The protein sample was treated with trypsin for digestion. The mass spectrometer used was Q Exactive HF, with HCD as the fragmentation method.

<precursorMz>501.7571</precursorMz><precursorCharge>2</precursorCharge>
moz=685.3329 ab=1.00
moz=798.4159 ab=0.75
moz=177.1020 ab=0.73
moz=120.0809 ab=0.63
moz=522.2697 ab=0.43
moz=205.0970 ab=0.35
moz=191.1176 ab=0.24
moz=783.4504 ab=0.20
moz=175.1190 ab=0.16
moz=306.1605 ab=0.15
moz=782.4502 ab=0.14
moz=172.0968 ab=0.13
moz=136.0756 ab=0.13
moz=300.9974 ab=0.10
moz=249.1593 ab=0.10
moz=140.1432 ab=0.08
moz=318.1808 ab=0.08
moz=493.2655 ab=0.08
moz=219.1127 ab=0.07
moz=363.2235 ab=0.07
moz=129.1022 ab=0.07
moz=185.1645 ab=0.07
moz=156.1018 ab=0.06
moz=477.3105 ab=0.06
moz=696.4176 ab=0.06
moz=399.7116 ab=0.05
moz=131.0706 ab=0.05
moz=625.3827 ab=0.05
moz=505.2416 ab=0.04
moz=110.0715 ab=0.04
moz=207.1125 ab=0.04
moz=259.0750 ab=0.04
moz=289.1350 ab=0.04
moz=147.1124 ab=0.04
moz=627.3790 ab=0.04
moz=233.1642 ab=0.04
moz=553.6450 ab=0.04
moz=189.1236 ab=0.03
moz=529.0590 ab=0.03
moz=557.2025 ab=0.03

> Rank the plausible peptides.
GFLYK(lac)M(ox)R, 90%

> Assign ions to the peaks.
Imm-F 120.08
Imm-Y 136.08
y_1 175.12
a_2 177.10
b_2 205.10
b_3 318.18
y_5^2+ 399.71
y_3-NH3 505.24
y_3 522.27
y_4 685.33
y_5 798.42

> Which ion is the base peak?
The ion y_4 accounts for m/z 685.3329: the last 4 residues (YKMR), charge 1+.

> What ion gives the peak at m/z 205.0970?
That's b_2 at m/z 205.0970, in other words the first 2 residues (GF), charge 1+.

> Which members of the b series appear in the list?
b2 and b3.

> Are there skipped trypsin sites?
None were missed.